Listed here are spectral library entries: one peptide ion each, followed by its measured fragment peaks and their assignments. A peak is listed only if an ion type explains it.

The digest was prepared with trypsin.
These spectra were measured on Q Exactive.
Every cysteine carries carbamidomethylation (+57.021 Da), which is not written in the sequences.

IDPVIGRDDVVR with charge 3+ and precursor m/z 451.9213
(158.092, 0.039) "y1-NH3"
(169.134, 0.231) "internal PV-CO"
(175.119, 0.236) "y1"
(197.129, 0.092) "internal PV"
(201.123, 0.122) "a2"
(229.118, 0.079) "b2"
(373.255, 0.132) "y3"
(488.283, 0.036) "y4"
(554.810, 0.023) "y10-NH3++"
(603.310, 0.024) "y5"
(620.837, 0.050) "y11++"
(799.405, 0.072) "y7-NH3"
(816.431, 0.072) "y7"
(912.493, 0.064) "y8-NH3"
(929.516, 0.503) "y8"
(1028.584, 0.393) "y9"
(1125.638, 1.000) "y10"
Chance of being right: 99%

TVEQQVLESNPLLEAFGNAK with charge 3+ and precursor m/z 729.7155
(173.129, 0.504) "a2"
(183.149, 0.266) "internal PL-CO"
(201.123, 0.206) "b2"
(202.082, 0.081) "internal SN"
(211.143, 0.172) "internal PL"
(218.150, 0.081) "y2"
(228.134, 0.121) "internal QV"
(332.193, 0.081) "y3"
(389.215, 0.298) "y4"
(485.236, 0.084) "internal VEQQ"
(536.283, 0.377) "y5"
(586.283, 0.171) "b5"
(607.320, 0.495) "y6"
(667.340, 0.150) "b6-H2O"
(685.351, 0.383) "b6"
(718.351, 0.132) "y7-H2O"
(736.362, 0.821) "y7"
(798.433, 0.129) "b7"
(849.447, 1.000) "y8"
(909.469, 0.103) "b8-H2O"
(927.479, 0.106) "b8"
(962.530, 0.247) "y9"
(1059.585, 0.857) "y10"
(1110.538, 0.129) "b10-H2O"
Chance of being right: 99%

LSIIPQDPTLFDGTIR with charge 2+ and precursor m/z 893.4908
(173.129, 0.053) "a2"
(175.119, 0.063) "y1"
(183.113, 0.050) "b2-H2O"
(183.149, 0.033) "internal IP-CO"
(197.128, 0.042) "internal TL-H2O"
(198.123, 0.029) "internal PQ-CO"
(199.181, 0.047) "internal II-CO"
(201.123, 0.105) "b2"
(211.144, 0.032) "internal IP"
(215.139, 0.035) "internal TL"
(216.097, 0.025) "internal QD-CO"
(226.118, 0.114) "internal PQ"
(227.176, 0.037) "internal II"
(244.093, 0.041) "internal QD"
(296.197, 0.390) "b3-H2O"
(314.207, 0.116) "b3"
(341.145, 0.163) "internal PQD"
(446.272, 0.241) "y4"
(561.300, 0.038) "y5"
(574.288, 0.031) "internal PTLFD"
(622.812, 0.027) "y11-H2O++"
(671.833, 0.019) "y12-NH3++"
(708.370, 0.045) "y6"
(821.457, 0.021) "y7"
(1001.536, 0.058) "y9-H2O"
(1019.552, 0.982) "y9"
(1134.579, 0.235) "y10"
(1262.643, 0.056) "y11"
(1342.669, 0.031) "y12-NH3"
(1359.690, 1.000) "y12"
Chance of being right: 99%

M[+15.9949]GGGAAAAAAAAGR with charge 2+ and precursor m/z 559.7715
(158.092, 0.105) "y1-NH3"
(175.119, 0.307) "y1"
(177.069, 0.183) "a2"
(198.087, 0.136) "b3-CH4SO"
(205.064, 0.508) "b2"
(232.141, 0.117) "y2"
(255.109, 0.093) "b4-CH4SO"
(262.086, 0.206) "b3"
(303.177, 0.148) "y3"
(319.107, 0.175) "b4"
(326.145, 0.330) "b5-CH4SO"
(362.149, 0.161) "a5"
(374.215, 0.196) "y4"
(390.144, 0.137) "b5"
(397.183, 0.315) "b6-CH4SO"
(445.252, 0.307) "y5"
(461.180, 0.114) "b6"
(468.221, 0.127) "b7-CH4SO"
(516.290, 0.515) "y6"
(587.326, 0.885) "y7"
(658.363, 1.000) "y8"
(729.400, 0.983) "y9"
(800.440, 0.227) "y10"
(857.460, 0.381) "y11"
(914.480, 0.321) "y12"
(971.503, 0.226) "y13"
Chance of being right: 99%